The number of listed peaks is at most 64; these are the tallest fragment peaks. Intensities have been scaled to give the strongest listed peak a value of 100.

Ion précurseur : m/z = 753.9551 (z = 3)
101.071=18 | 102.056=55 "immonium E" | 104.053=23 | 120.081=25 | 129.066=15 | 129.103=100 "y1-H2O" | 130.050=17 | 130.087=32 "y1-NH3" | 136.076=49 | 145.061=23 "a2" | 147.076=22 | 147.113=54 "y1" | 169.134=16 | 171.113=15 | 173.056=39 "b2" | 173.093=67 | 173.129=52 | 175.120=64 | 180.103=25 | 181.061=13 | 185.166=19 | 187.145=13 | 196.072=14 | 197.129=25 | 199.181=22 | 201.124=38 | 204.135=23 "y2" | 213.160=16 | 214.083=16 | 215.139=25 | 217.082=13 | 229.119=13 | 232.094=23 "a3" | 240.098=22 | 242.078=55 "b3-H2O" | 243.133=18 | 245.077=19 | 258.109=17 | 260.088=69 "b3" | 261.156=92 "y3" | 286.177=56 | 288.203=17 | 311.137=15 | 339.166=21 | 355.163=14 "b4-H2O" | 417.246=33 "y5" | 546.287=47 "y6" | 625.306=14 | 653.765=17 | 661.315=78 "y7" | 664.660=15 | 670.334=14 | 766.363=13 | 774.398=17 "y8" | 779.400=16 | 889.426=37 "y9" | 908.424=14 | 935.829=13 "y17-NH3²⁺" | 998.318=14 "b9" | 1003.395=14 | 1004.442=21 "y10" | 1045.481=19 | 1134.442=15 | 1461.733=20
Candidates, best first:
1. DGSLEDDEDEEDDLDEGVGGK and a sodium ion in place of a proton (+21.982 Da), position not fixed by the fragments 90%
From protein: General transcription factor 3C polypeptide 1 (GTF3C1, Q12789)
Location: 1609-1629
Protein's organism: Homo sapiens

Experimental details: The sample was obtained from Homo sapiens. Conditions of this sample: strain: HCT116 RAD21-mAID-mClover OsTIR1; material: chromatin-bound protein immunoprecipitate. The proteins underwent trypsin digestion. The mass spectrometer was Q Exactive. Fragments with a clear isotope pattern were recalculated as singly charged ions.